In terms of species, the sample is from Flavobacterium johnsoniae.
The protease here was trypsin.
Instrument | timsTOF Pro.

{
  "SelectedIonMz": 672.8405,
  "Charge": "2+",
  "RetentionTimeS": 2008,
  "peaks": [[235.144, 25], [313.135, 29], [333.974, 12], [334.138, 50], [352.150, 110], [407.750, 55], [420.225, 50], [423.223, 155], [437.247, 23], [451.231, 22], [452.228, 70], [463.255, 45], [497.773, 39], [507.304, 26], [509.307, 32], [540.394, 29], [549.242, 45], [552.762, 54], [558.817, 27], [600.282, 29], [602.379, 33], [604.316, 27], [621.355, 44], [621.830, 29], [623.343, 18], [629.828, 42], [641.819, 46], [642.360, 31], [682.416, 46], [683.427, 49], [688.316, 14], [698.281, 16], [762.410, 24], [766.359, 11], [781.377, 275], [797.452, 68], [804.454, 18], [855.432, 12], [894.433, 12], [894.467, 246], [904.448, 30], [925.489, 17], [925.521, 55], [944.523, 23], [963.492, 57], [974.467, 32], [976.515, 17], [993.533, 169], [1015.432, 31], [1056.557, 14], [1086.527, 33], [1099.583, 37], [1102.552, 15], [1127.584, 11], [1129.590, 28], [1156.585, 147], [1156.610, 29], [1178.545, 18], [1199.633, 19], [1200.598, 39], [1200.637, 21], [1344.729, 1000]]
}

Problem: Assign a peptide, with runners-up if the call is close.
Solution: STYVIC[Carbamidomethyl]NGFKR, secure

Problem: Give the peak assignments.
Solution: 334.138: b3-H2O, 352.150: b3, 507.304: y4, 604.316: y5-NH3, 621.355: y5, 781.377: y6, 894.467: y7, 976.515: y8-NH3, 993.533: y8, 1156.585: y9
Probably mixed in: ILRAIDDQMAAK (2+), giving 420.225: y4, 797.452: b7, 1056.557: b9, 1127.584: b10